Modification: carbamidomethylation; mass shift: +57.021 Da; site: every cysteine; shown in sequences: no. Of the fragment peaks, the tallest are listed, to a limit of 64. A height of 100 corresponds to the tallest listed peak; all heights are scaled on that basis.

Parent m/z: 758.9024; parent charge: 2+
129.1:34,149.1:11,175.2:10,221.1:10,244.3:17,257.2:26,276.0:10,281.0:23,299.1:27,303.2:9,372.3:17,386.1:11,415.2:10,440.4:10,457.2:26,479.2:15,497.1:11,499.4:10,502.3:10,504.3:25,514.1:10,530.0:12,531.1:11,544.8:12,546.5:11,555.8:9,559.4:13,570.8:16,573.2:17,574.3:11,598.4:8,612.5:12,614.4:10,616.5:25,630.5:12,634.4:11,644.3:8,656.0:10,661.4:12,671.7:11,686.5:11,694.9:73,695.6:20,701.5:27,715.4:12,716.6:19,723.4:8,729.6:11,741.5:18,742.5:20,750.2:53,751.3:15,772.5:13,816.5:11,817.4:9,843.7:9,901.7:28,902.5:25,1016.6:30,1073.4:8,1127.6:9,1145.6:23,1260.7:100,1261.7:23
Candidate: KKDEDEAGAALTLR
ID confidence: high, 99%
Mods: none
Theoretical neutral mass: 1515.7893 Da
Explained intensity: 41%
Bond coverage: 9 of 13
Observed mass: 1515.790 Da
Residues the ladder does not order: G8-A10, L11-L13
Fragment annotation: 1260.7 y(12), 694.9 y(13)++, 750.2 prec-H2O++, 1016.6 y(10), 901.7 y(9), 701.5 y(7), 257.2 b(2), 1261.7 y(12) 13C, 1145.6 y(11), 372.3 b(3), 772.5 y(8), 816.5 b(7), 175.2 y(1), 502.3 y(4), 1127.6 y(11)-H2O, 598.4 b(5)-H2O

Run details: The biological material was derived from Methylorubrum extorquens PA1. Cleaved with trypsin. Acquisition: HCD on Orbitrap Fusion. Fragments were measured at unit resolution, so match them within 0.5 m/z.